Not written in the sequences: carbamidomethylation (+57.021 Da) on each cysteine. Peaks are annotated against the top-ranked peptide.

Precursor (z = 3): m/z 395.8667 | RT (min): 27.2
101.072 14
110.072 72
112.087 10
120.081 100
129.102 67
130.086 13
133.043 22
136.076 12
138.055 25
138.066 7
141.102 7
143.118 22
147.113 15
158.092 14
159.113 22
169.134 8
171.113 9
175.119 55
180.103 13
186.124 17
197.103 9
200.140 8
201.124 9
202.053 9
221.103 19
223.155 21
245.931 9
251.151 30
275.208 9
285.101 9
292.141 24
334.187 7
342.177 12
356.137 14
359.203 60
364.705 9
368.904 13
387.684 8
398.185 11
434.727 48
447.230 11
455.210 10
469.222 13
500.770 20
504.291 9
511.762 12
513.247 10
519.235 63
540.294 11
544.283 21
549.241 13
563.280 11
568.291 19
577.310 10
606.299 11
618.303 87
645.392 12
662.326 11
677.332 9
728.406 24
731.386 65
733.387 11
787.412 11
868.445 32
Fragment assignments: y(1) = 175.119 | y(3) = 359.203 | y(3)++ = 180.103 | y(4) = 519.235 | y(5) = 618.303 | y(6) = 731.386 | y(7) = 868.445 | y(7)++ = 434.727 | b(2) = 171.113 | b(4) = 455.210 | b(5) = 568.291 | b(6)++ = 334.187 | y(1)-NH3 = 158.092 | y(3)-NH3 = 342.177 | b(5)-CH4SO = 504.291 | a(2) = 143.118 | a(5) = 540.294 | internal HL-CO = 223.155 | internal HL = 251.151 | internal M[+15.9949]H = 285.101 | internal AM[+15.9949]H = 356.137 | internal M[+15.9949]HL = 398.185 | internal AM[+15.9949]HL = 469.222 | imm. H = 110.072 | imm. R-NH3 = 112.087 | imm. C(cam) = 133.043
Candidate: VAM[+15.9949]HLVCPSR
Confidence: 99%
Elemental formula: C49H84N16O14S2; Monoisotopic mass: 1184.5794 Da; Precursor error: -1.0 ppm; Intensity explained: 54%; Protein: Beta-1,4-glucuronyltransferase 1 (B4GAT1, O43505); Species: Homo sapiens

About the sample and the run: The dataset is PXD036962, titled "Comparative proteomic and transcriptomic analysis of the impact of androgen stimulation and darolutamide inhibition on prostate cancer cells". The sample was sourced from Homo sapiens. Experimental condition: strain: VCaP; material: prostate cancer cell line. The protease used was trypsin. The peptide ions were fragmented by HCD; the mass spectrometer was Q Exactive Plus.